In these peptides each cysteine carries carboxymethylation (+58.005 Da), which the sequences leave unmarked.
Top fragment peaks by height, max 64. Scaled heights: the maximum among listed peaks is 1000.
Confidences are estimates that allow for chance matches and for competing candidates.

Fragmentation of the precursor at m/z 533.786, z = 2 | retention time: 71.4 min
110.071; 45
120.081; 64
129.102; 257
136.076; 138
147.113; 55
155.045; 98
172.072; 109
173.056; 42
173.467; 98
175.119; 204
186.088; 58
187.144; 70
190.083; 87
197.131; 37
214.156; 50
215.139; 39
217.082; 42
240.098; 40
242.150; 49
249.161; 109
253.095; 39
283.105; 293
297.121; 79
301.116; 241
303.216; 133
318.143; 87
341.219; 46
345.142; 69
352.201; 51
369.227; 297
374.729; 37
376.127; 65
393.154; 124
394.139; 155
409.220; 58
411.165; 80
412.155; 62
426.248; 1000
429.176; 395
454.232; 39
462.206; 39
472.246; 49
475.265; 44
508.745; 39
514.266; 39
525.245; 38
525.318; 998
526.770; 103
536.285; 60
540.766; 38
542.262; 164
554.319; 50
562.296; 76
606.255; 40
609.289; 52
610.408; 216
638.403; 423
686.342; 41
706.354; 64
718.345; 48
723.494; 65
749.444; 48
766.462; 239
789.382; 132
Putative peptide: (fo)-SGQQIVGPPR (confidence 75%); else S(fo)GQQIVGPPR (confidence 10%)
Protein: NSFL1 cofactor p47 (NSFL1C, Q9UNZ2)
Organism: Homo sapiens
Observed mass: 1065.557 Da
Assigned peaks, assuming the first:
175.119,y(1)
369.227,y(3)
426.248,y(4)
525.318,y(5)
638.403,y(6)
766.462,y(7)
173.056,b(2)
301.116,b(3)
429.176,b(4)
542.262,b(5)
352.201,y(3)-NH3
409.220,y(4)-NH3
155.045,b(2)-H2O
283.105,b(3)-H2O
411.165,b(4)-H2O
514.266,a(5)
186.088,int(GQ)
214.156,int(QI-CO)
242.150,int(QI)
341.219,int(QIV)

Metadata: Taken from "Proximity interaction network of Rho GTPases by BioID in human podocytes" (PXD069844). The sample was sourced from Homo sapiens. Sample conditions: material: immortalized podocytes, streptavidin pulldown; treatment: BioID bait Cdc42; genotype: wild type. The peptides come from proteins digested with trypsin. The data come from Orbitrap Fusion.